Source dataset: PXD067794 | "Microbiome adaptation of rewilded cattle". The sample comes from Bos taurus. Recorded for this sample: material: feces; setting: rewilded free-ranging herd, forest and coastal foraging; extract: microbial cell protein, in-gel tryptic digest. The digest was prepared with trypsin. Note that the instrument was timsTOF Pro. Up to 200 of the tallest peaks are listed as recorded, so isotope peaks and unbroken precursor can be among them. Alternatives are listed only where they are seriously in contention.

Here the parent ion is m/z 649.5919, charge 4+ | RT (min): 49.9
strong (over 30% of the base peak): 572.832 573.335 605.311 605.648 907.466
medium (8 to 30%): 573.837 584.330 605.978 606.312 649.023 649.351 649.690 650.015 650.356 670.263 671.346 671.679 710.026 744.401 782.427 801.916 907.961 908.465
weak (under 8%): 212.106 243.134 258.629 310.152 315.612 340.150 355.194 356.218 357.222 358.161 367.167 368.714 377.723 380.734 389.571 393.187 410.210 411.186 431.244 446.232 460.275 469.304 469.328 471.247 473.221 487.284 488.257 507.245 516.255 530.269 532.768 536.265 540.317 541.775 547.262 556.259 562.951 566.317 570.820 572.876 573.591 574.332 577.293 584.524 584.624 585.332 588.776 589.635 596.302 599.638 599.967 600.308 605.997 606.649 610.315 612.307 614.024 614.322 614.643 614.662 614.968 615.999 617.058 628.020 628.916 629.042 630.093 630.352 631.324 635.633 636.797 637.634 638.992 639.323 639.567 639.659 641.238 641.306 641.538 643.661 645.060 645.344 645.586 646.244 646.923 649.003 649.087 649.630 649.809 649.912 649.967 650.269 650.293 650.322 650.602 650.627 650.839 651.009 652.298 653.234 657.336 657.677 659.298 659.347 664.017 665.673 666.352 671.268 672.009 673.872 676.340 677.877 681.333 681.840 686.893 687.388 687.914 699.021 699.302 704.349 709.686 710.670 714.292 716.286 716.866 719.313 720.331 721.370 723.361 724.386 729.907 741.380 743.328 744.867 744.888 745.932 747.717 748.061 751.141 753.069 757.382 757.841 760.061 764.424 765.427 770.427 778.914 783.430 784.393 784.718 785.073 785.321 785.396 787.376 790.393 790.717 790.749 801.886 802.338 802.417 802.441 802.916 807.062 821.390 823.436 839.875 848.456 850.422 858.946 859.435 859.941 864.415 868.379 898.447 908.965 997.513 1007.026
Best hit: LLELDPTPNDDLDPGTRKPVSFR
Confidence: very strong
Modified residues: none
Monoisotopic mass: 2594.3340 Da
Explained intensity: 52%
Taxon: Bos taurus
Measured neutral mass: 2594.338 Da
Residues whose order the peaks leave open: P14-R23
Fragment assignments:
572.832: y10²⁺
630.352: y11²⁺ +D
686.893: y12²⁺ +L
744.401: y13²⁺ +D
801.916: y14²⁺ +D
858.946: y15²⁺ +N
907.466: y16²⁺ +P
605.311: y16³⁺
638.992: y17³⁺ +T
671.346: y18³⁺ +P
709.686: y19³⁺ +D
790.393: y21³⁺ +EL
356.218: b3 +LLE
469.304: b4 +L
584.330: b5 +D
782.427: b7 +PT
487.284: y8-NH3²⁺
677.877: y12-H2O²⁺
850.422: y15-NH3²⁺
898.447: y16-H2O²⁺
997.513: y18-H2O²⁺
566.317: b5-H2O
764.424: b7-H2O
645.344: precursor-NH3⁴⁺
243.134: int(LE)
340.150: int(ELD-H2O)
358.161: int(ELD)
411.186: int(DPTP)
471.247: int(LELD)
357.222: b3 M+1
573.335: y10²⁺ M+1
573.837: y10²⁺ M+2
585.332: b5 M+1
605.648: y16³⁺ M+1
605.978: y16³⁺ M+2
606.312: y16³⁺ M+3
639.323: y17³⁺ M+1
639.659: y17³⁺ M+2
671.679: y18³⁺ M+1
672.009: y18³⁺ M+2
710.026: y19³⁺ M+1
765.427: b7-H2O M+1
783.430: b7 M+1
802.417: y14²⁺ M+1
802.916: y14²⁺ M+2
907.961: y16²⁺ M+1
908.465: y16²⁺ M+2
908.965: y16²⁺ M+3